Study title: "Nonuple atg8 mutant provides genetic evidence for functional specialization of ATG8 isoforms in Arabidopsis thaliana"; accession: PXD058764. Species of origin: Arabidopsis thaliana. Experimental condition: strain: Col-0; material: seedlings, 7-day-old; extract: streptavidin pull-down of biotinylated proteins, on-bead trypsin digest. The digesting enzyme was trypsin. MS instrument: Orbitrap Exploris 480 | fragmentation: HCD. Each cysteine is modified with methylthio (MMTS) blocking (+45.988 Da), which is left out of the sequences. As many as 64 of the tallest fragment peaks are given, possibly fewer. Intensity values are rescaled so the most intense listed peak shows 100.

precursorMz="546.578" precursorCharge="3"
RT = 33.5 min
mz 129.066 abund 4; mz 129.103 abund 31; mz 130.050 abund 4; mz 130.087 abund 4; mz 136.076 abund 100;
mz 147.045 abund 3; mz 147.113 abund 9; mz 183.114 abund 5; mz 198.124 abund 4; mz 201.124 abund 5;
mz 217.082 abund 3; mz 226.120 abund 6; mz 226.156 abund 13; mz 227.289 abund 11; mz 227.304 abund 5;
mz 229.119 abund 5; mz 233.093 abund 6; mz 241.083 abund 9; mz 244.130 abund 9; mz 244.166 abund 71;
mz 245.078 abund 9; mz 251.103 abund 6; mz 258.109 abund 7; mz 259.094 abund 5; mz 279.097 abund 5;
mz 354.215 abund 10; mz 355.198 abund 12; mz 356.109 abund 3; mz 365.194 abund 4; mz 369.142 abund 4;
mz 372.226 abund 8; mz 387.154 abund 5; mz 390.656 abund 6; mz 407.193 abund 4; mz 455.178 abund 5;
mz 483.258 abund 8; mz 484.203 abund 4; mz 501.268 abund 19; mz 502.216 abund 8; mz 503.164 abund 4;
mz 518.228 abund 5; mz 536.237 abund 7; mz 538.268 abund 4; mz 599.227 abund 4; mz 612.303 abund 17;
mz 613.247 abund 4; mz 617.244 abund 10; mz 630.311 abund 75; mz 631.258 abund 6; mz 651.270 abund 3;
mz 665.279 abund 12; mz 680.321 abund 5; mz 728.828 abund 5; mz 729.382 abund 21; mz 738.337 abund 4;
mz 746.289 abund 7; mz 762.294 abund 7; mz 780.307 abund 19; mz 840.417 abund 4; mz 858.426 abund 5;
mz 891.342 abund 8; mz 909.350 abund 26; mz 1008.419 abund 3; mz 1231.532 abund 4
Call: YDKEEDEVEEQPK
Probability: 0.99
Modifications: none | Chemical formula: C69H104N16O30 | Calculated mass: 1636.7104 Da | Share of listed intensity explained: 88% | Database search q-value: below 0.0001 | Measured neutral mass: 1636.712 Da | Residues the ladder does not order: Y1-D2
Explained peaks: 147.113 y1+, 244.166 y2+, 372.226 y3+, 501.268 y4+, 630.311 y5+, 729.382 y6+, 365.194 y6++, 858.426 y7+, 1231.532 y10+, 680.321 y11++, 279.097 b2+, 407.193 b3+, 536.237 b4+, 665.279 b5+, 780.307 b6+, 390.656 b6++, 909.350 b7+, 455.178 b7++, 1008.419 b8+, 129.103 y1-H2O+, 130.087 y1-NH3+, 226.156 y2-H2O+, 354.215 y3-H2O+, 355.198 y3-NH3+, 483.258 y4-H2O+, 612.303 y5-H2O+, 840.417 y7-H2O+, 728.828 y12-H2O++, 518.228 b4-H2O+, 762.294 b6-H2O+, 891.342 b7-H2O+, 251.103 a2+, 198.124 int QP-CO, 201.124 int EV-CO, 217.082 int ED-CO, 226.120 int QP, 229.119 int EV, 241.083 int EE-H2O, 244.130 int DK, 245.078 int ED, 258.109 int EQ, 259.094 int EE, 369.142 int EEQ-H2O, 387.154 int EEQ, 484.203 int EEQP, 502.216 int DKEE, 503.164 int EEDE, 136.076 Imm-Y